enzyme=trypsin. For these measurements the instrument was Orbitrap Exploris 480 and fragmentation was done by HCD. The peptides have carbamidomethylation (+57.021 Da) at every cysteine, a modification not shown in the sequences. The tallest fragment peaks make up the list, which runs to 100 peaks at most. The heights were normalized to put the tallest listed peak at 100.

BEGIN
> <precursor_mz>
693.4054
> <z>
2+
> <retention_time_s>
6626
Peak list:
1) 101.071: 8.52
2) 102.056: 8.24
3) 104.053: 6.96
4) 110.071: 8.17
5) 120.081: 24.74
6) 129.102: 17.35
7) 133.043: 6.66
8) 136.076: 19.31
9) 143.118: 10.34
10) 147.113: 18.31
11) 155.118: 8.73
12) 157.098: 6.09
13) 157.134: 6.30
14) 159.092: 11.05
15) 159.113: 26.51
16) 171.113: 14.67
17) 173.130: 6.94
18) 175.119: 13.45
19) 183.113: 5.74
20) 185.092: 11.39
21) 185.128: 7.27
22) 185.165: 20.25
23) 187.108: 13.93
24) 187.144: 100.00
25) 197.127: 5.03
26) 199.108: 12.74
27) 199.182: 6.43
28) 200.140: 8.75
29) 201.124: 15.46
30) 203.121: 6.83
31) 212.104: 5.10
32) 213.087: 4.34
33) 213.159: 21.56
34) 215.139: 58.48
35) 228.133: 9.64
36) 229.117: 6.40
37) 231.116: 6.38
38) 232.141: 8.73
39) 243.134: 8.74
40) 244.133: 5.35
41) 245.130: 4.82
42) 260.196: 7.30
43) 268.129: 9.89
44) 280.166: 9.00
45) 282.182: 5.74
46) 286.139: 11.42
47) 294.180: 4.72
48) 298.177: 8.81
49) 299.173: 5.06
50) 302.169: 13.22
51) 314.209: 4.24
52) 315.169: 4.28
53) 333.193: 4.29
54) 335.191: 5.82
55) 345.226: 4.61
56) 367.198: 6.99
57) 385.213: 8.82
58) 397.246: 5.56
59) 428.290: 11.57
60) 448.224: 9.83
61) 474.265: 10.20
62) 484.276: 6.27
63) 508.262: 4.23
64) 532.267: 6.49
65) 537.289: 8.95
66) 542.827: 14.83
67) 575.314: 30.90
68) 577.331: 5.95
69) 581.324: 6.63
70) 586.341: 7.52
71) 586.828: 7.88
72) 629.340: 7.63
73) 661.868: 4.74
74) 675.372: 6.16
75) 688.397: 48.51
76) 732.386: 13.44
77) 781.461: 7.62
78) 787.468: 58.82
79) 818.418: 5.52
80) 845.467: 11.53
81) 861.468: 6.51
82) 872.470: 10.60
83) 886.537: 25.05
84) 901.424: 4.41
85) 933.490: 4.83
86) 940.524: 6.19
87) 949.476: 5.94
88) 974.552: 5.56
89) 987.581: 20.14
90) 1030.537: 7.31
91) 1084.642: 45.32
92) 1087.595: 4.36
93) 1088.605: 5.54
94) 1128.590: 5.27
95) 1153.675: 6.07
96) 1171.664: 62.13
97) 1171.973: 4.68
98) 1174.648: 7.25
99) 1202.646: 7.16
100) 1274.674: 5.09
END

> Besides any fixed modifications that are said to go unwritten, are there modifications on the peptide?
No modification to report.

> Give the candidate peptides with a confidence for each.
TISPTVVLTELGR
How sure: very high
Also possible: -

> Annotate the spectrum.
102.056	imm. E
143.118	int. LG-CO
157.098	int. SP-CO
171.113	int. LG
173.130	int. IS-CO
175.119	y1
183.113	int. IS-H2O
185.092	int. SP
185.165	int. VL-CO
187.144	a2
197.127	b2-H2O
199.108	int. PT
201.124	int. IS
213.159	int. VL
215.139	b2
232.141	y2
243.134	int. EL
268.129	int. SPT-H2O
280.166	int. ISP-H2O
286.139	int. SPT
298.177	int. ISP
302.169	b3
314.209	int. VLT
345.226	y3
397.246	int. PTVV
474.265	y4
542.827	y10²⁺
575.314	y5
577.331	y11-H2O²⁺
581.324	b6-H2O
586.341	y11²⁺
688.397	y6
787.468	y7
886.537	y8
987.581	y9
1084.642	y10
1153.675	y11-H2O
1171.664	y11

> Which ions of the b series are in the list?
b2 and b3.

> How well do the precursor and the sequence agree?
m/z calculated: 693.4036. Resulting error: +2.6 ppm.

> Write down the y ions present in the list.
y1, y2, y3, y4, y5, y6, y7, y8, y9, y10 and y11.

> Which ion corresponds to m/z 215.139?
The ion b2 accounts for m/z 215.139: the first 2 residues (TI), charge 1+.